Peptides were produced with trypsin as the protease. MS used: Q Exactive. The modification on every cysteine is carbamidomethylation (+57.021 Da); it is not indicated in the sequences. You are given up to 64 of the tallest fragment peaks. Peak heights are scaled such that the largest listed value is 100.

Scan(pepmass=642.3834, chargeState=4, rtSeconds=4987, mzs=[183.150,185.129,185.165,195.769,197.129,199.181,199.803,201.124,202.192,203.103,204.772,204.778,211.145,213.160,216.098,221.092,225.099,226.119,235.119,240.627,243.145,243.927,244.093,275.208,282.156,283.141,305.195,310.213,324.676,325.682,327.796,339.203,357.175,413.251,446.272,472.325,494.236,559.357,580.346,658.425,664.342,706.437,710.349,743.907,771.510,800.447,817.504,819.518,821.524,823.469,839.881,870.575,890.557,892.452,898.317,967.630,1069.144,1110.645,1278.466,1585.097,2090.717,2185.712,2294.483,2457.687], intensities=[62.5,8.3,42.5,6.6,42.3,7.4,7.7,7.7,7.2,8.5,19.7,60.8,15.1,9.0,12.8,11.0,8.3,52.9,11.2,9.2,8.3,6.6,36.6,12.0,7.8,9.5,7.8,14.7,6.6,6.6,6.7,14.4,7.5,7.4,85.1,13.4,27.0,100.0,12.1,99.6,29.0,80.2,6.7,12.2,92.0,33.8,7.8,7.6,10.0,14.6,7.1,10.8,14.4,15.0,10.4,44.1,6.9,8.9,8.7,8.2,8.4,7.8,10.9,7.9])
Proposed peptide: NELHGLLDKPQLAGIPVLVLGNKK
Probability correct: 99%
Modifications: none | Calculated monoisotopic mass: 2565.5006 Da | Matched intensity: 67% | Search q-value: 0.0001 | Measured neutral mass: 2565.504 Da | Residues whose order the peaks leave open: N1-E2, G5-L6, L7-D8, K9-G14, G21-N22
Fragment ions: internal IP-CO (183.150) | internal LA (185.129) | internal VL-CO (185.165) | internal PV (197.129) | internal IP (211.145) | internal VL (213.160) | a2 (216.098) | internal PQ (226.119) | internal NK (243.145) | b2 (244.093) | y2 (275.208) | internal IPV (310.213) | internal PQL (339.203) | b3 (357.175) | internal LGNK (413.251) | y4 (446.272) | b4 (494.236) | y5 (559.357) | internal PQLAGI (580.346) | y6 (658.425) | b6 (664.342) | b14²⁺ (743.907) | y7 (771.510) | b15²⁺ (800.447) | y8 (870.575) | b8 (892.452) | y9 (967.630)